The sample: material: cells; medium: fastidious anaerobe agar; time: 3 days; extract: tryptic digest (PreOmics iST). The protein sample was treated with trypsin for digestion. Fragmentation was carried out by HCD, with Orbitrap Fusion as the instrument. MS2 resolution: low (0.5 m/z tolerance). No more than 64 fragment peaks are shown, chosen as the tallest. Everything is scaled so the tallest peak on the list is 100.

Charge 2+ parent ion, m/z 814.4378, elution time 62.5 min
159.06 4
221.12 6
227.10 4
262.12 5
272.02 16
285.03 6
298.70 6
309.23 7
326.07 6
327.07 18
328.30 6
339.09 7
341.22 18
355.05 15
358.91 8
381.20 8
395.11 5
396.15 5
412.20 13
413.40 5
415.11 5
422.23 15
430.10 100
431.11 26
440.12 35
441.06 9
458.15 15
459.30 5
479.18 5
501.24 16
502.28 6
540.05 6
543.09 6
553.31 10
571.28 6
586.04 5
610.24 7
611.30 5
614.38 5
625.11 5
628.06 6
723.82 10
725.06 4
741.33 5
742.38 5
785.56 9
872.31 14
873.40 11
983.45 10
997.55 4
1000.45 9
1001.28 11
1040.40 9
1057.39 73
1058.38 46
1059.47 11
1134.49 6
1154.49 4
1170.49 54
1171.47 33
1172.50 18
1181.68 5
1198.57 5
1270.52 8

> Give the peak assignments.
y2	262.12
y4	430.10
y5	501.24
y6	614.38
y9	872.31
y10	1000.45
y11	1057.39
y12	1170.49
b2	159.06
b3	272.02
b5	458.15
b6	571.28
b13	1198.57
y4-H2O	412.20
y10-NH3	983.45
y11-NH3	1040.40
b5-H2O	440.12
b6-H2O	553.31
b7-H2O	610.24
y4-H2O M+1	413.40
y4 M+1	431.11
b5-H2O M+1	441.06
b5 M+1	459.30
y5 M+1	502.28
y11 M+1	1058.38
y12 M+1	1171.47

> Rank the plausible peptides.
{"TGLSVIGQSGNLAPADK": "99%"}

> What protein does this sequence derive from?
Pyrimidine-nucleoside phosphorylase (pyn, D6GQN5), residues 148 to 164.

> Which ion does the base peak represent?
The m/z 430.10 peak is y4, meaning the last 4 residues (PADK), charge 1+.

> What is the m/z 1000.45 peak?
m/z 1000.45 corresponds to y10, i.e. the last 10 residues (QSGNLAPADK), charge 1+.